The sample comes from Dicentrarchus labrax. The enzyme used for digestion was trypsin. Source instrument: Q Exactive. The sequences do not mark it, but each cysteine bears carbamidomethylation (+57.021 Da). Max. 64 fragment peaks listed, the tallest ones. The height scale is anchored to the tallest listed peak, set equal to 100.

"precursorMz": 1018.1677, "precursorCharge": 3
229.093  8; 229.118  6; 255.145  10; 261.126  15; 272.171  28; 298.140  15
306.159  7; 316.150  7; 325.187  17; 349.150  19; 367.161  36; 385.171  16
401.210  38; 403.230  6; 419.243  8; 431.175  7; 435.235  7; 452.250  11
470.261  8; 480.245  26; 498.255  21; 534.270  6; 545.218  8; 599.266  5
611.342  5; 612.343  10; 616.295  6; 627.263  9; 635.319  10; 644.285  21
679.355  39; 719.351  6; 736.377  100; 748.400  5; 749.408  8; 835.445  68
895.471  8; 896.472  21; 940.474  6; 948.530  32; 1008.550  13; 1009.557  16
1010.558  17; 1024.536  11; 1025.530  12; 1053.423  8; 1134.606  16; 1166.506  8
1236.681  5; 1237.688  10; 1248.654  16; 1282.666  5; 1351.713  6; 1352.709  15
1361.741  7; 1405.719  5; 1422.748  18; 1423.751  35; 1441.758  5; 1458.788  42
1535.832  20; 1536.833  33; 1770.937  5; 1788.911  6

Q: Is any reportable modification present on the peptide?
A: None to report.

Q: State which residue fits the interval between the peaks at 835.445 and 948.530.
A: The spacing comes out at 113.085. That corresponds to leucine or isoleucine (L/I), residue mass 113.084.

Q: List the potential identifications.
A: DSLDNVMDYLVNNTPLNWLVGPFYPR
Confidence in the match: very high

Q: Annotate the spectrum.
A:
- y6, 736.377
- y7, 835.445
- y12, 1458.788
- y5, 679.355
- y8, 948.530
- y2, 272.171
- b6, 644.285
- int(PLN), 325.187
- y9, 1134.606
- y10, 1248.654
- b3-H2O, 298.140
- y2-NH3, 255.145
- b6-NH3, 627.263
- b5, 545.218
- b9, 1053.423
- int(NN), 229.093
- b10, 1166.506
- b4, 431.175
- b3, 316.150
- y11, 1361.741
- y3, 435.235
- int(LD), 229.118
- y6-NH3, 719.351
- a6, 616.295
- y12-NH3, 1441.758

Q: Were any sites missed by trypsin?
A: No.

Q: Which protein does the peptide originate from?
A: Perilipin (plin2, A0A8C4I1R3), residues 376 to 401.